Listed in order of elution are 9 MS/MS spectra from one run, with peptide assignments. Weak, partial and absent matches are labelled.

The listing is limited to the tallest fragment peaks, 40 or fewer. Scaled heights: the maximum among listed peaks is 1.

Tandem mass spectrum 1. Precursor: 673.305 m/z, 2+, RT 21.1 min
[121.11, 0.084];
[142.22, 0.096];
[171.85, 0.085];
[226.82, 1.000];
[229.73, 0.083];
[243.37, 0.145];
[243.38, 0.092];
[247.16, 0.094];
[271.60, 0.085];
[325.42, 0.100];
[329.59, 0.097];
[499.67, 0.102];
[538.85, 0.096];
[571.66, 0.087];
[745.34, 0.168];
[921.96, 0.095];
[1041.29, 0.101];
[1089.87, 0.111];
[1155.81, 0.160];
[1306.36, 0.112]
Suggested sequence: unknown

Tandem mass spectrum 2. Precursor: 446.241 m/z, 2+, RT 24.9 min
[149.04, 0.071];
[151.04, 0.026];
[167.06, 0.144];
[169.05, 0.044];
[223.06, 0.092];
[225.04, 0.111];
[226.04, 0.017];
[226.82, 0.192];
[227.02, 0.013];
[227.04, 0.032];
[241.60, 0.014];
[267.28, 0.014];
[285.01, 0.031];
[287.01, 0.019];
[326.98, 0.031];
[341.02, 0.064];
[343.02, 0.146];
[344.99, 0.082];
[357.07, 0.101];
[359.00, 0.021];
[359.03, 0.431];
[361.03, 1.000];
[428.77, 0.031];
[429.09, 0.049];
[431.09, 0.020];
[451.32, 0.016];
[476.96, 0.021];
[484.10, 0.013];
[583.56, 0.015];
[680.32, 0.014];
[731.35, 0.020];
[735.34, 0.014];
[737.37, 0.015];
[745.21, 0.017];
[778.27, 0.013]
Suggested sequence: unassigned

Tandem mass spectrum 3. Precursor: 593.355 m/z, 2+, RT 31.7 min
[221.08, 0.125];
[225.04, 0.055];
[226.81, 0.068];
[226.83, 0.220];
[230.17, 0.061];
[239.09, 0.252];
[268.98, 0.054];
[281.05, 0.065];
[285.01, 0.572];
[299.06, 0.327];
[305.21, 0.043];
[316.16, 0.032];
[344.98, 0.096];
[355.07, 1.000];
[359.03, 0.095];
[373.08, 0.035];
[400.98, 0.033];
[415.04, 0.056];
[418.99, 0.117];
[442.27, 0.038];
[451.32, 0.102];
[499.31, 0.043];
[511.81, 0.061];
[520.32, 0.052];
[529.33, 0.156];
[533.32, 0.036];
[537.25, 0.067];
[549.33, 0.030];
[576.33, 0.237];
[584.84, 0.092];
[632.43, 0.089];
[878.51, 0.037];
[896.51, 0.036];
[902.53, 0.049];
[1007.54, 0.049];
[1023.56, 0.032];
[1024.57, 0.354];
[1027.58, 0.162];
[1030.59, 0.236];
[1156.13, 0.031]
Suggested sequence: unassigned

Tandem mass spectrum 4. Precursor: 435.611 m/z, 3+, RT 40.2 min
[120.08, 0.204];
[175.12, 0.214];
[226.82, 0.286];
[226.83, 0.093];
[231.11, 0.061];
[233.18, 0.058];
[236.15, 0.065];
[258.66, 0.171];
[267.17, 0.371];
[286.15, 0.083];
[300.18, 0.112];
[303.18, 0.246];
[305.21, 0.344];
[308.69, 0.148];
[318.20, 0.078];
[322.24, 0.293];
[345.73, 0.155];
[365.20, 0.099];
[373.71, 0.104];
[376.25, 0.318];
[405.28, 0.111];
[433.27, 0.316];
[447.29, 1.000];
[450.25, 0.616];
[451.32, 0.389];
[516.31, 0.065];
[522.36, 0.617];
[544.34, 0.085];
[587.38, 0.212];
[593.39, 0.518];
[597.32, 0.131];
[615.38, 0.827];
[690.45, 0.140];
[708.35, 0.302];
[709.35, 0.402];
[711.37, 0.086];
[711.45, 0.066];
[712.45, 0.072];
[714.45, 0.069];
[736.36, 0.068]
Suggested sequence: unknown

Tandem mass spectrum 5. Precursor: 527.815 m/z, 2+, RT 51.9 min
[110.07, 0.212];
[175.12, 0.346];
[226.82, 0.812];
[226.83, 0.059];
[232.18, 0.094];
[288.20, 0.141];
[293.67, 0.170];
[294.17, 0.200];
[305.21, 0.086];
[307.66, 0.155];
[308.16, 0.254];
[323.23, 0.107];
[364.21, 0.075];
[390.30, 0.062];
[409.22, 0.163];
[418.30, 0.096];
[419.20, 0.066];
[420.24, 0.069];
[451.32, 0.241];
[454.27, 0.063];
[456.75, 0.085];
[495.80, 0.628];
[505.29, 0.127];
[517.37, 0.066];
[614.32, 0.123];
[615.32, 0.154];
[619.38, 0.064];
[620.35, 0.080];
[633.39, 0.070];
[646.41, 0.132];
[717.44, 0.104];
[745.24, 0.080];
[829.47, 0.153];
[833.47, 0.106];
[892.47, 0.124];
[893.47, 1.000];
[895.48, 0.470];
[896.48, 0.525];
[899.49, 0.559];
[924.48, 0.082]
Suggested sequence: unidentified

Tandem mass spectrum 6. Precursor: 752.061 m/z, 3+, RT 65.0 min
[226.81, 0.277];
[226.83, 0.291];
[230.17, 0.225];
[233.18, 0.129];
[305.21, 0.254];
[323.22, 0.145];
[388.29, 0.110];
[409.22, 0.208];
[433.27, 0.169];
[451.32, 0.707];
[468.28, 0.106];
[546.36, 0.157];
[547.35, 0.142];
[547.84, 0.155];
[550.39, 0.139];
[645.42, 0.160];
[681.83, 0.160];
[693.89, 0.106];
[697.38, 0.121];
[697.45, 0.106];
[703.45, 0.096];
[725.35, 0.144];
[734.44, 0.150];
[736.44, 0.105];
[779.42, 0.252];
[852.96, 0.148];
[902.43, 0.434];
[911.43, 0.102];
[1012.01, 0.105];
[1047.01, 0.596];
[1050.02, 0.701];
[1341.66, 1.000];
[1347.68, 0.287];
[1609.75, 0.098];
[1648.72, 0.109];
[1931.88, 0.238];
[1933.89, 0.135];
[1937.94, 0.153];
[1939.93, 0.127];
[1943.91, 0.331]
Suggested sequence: none found

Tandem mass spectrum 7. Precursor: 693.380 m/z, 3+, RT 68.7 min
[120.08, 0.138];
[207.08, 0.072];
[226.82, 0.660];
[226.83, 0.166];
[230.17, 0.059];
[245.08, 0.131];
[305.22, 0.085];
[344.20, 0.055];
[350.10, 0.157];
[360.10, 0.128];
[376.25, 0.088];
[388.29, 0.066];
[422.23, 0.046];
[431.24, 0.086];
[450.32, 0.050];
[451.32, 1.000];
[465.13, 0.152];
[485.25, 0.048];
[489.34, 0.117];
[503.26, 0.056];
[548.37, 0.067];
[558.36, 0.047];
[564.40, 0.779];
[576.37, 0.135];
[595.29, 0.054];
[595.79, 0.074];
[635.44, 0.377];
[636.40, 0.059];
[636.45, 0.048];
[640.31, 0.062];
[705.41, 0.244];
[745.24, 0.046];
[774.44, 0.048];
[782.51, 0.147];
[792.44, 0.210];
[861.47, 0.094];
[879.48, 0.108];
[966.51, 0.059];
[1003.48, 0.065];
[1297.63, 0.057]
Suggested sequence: none found

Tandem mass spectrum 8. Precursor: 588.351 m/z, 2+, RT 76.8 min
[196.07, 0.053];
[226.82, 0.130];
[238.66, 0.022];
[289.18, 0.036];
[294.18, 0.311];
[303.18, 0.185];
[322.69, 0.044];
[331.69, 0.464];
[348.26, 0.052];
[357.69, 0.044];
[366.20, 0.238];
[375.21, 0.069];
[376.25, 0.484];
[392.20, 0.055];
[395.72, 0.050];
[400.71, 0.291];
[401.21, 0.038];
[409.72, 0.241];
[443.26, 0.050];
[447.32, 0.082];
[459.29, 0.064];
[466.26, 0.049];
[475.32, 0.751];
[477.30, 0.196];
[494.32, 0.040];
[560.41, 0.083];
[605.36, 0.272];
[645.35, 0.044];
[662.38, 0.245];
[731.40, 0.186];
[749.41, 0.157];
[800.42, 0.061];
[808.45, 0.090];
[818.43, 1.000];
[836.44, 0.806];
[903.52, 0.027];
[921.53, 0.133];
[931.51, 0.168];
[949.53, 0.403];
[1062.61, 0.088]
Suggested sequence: unknown

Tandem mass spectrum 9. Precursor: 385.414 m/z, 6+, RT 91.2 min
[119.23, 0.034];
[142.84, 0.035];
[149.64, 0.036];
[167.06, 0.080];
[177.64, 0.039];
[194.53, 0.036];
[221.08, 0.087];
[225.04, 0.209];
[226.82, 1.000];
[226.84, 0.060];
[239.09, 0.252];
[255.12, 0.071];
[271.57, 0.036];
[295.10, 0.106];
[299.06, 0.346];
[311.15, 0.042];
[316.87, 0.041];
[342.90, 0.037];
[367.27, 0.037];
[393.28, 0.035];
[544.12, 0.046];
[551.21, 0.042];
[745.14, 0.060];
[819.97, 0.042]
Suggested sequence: no confident match

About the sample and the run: The biological source of the sample is Bdellovibrio bacteriovorus HD100. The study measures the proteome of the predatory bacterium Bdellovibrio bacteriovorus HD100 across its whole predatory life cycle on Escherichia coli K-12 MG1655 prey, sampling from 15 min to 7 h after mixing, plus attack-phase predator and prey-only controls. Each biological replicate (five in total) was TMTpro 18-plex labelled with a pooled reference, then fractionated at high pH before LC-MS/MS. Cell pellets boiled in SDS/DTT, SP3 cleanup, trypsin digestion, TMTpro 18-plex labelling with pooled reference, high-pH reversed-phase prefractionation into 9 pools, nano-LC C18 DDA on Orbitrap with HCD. Recorded for this sample: strain: HD100 and K-12 MG1655; material: cell pellet; genotype: wild type; medium: Ca/HEPES buffer. Proteins were subjected to digestion with trypsin. Instrument used: Orbitrap Fusion Lumos.